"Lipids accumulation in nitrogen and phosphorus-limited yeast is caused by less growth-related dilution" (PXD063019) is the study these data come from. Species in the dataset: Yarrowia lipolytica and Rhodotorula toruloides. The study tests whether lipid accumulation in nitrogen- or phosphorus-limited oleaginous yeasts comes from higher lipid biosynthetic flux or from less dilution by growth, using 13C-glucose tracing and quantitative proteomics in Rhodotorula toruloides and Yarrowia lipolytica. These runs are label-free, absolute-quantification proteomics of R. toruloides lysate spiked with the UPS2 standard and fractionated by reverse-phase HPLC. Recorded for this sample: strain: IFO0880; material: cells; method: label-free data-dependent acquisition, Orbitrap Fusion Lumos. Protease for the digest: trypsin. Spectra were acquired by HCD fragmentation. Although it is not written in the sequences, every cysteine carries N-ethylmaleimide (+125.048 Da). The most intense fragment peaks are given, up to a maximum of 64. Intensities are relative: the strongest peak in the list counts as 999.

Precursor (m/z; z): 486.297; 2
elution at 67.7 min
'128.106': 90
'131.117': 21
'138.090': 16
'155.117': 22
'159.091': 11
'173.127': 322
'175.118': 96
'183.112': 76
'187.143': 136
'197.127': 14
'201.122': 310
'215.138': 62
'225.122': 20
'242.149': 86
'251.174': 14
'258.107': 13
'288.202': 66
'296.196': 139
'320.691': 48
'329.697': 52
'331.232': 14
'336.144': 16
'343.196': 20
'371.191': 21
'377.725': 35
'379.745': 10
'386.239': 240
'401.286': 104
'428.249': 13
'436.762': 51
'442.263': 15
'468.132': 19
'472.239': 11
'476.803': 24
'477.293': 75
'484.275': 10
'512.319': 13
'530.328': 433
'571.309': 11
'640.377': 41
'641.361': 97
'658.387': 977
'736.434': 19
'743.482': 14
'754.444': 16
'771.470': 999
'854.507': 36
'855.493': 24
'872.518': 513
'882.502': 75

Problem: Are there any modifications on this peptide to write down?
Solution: No, there is none to report.

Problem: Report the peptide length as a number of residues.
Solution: 8 residues long.

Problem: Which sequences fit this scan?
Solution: VTIQELLR
Conf.: 99%

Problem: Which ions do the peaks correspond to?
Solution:
y1	175.118
y2	288.202
y3	401.286
y4	530.328
y5	658.387
y5 2+	329.697
y6	771.470
y6 2+	386.239
y7	872.518
y7 2+	436.762
b2	201.122
b4	442.263
b5	571.309
y4-H2O	512.319
y5-H2O	640.377
y5-NH3	641.361
y5-H2O 2+	320.691
y6-NH3	754.444
y6-NH3 2+	377.725
y7-H2O	854.507
y7-NH3	855.493
y7-NH3 2+	428.249
b2-H2O	183.112
b3-H2O	296.196
a2	173.127
p-H2O 2+	477.293
int(TI-CO)	187.143
int(TI-H2O)	197.127
int(TI)	215.138
int(IQ)	242.149
int(QE)	258.107
int(TIQ)	343.196
int(IQE)	371.191
int(TIQE)	472.239
int(IQEL)	484.275

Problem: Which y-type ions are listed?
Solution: y1, y2, y3, y4, y5, y6 and y7.

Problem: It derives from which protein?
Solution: biotin synthase (Rt10032_c02g0787, A0A511K8W0, Rhodotorula toruloides), residues 287 to 294 (not unique: other genes encoding it, 2).

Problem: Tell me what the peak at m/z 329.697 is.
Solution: You are looking at y5 2+ at m/z 329.697, which corresponds to the last 5 residues (QELLR), charge 2+.